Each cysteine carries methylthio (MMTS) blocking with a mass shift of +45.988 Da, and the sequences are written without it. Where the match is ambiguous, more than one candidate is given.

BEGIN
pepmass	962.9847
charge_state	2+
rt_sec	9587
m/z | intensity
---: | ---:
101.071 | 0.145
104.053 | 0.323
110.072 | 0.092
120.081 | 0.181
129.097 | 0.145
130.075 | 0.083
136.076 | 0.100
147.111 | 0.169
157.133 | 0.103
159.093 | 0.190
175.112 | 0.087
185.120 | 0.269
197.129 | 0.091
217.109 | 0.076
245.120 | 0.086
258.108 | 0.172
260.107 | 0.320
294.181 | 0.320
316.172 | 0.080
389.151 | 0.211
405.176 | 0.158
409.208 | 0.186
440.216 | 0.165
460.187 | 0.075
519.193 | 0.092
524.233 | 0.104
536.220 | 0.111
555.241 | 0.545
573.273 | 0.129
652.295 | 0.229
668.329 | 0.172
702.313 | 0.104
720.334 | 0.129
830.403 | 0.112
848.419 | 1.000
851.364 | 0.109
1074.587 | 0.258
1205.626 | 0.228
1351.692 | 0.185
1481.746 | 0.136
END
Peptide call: LAMQEFMILPVGADN[Deamidated]FK
Confidence in the match: secure, 99%
Mods: deamidation on N15; Elemental formula: C88H137N19O25S2; Mass error: +3.8 ppm; Matched intensity: 78%; Bonds covered: 11 of 16; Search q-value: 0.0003; Observed mass: 1923.955 Da; Residues whose order the peaks leave open: L1-M3, P10-V11, G12-A13
Peaks accounted for:
mz,ion
101.071,imm. Q
104.053,imm. M
120.081,imm. F
147.111,y1
157.133,a2
197.129,internal PV
258.108,internal QE
260.107,internal MQ
294.181,y2
316.172,b3
389.151,internal MQE
405.176,internal QEF
409.208,y3
440.216,internal PVGAD
460.187,internal AMQE
524.233,y4
536.220,internal MQEF
555.241,internal PVGADN[Deamidated]
573.273,b5
652.295,y6
668.329,y12-NH3++
720.334,b6
830.403,y8-H2O
848.419,y8
1074.587,y10
1205.626,y11
1481.746,y13

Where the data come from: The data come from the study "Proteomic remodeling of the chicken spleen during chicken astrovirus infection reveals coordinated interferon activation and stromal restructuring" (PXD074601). Source organism: Gallus gallus. Recorded for this sample: strain: specific-pathogen-free White Leghorn; material: spleen; time: 4 days post-infection. The proteins underwent trypsin digestion. Mass spectrometer: Q Exactive.